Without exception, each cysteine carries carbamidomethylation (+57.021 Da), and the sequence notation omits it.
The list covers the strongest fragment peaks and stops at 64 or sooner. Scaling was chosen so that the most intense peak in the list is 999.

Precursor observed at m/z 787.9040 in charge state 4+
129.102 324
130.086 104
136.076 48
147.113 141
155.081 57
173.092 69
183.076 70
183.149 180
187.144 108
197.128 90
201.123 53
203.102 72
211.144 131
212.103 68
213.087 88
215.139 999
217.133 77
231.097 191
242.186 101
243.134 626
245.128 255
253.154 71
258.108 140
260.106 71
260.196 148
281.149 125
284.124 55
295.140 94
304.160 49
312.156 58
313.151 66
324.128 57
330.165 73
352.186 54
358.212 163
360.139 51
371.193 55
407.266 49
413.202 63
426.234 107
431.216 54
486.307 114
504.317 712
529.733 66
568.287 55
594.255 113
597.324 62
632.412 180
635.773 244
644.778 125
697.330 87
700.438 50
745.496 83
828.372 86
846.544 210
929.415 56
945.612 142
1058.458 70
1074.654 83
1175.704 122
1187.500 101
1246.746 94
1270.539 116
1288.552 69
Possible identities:
- LEAGMPLYGHEMTEETLATEVTLKPFIK (high)
Chemical formula: C142H226N32O44S2
Error: -0.1 ppm
Explained intensity: 74%
Protein match: aminomethyltransferase (gcvT, Q73M82)
Location: 231-258
Taxon: Treponema denticola
Observed mass: 3147.587 Da
Stretches of unproven order: L1-E2, A3-G4, M5-L17
Assignments: [(129.102, "y1-H2O"), (130.086, "y1-NH3"), (136.076, "imm Y"), (147.113, "y1"), (155.081, "AT-H2O internal"), (173.092, "AT internal"), (183.149, "PL-CO internal"), (201.123, "VT internal"), (203.102, "TE-CO internal"), (211.144, "PL internal"), (213.087, "TE-H2O internal"), (215.139, "a2"), (217.133, "PF-CO internal"), (231.097, "TE internal"), (242.186, "y2-H2O"), (243.134, "b2"), (245.128, "PF internal"), (258.108, "EAG internal"), (260.106, "AGM internal"), (260.196, "y2"), (312.156, "TEV-H2O internal"), (324.128, "GHE internal"), (330.165, "TEV internal"), (358.212, "PFI internal"), (360.139, "TEE internal"), (371.193, "b4"), (407.266, "y3"), (431.216, "TEVT internal"), (486.307, "y4-H2O"), (504.317, "y4"), (568.287, "PLYGH internal"), (632.412, "y5"), (697.330, "PLYGHE internal"), (745.496, "y6"), (846.544, "y7"), (945.612, "y8"), (1074.654, "y9"), (1175.704, "y10"), (1246.746, "y11")]

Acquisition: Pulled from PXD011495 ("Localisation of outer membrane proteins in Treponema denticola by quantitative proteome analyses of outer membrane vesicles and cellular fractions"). Material from Treponema denticola ATCC 35405 was analysed. Sample conditions: strain: ATCC 35405. Peptides were generated by digestion with trypsin. Acquisition was done on Q Exactive.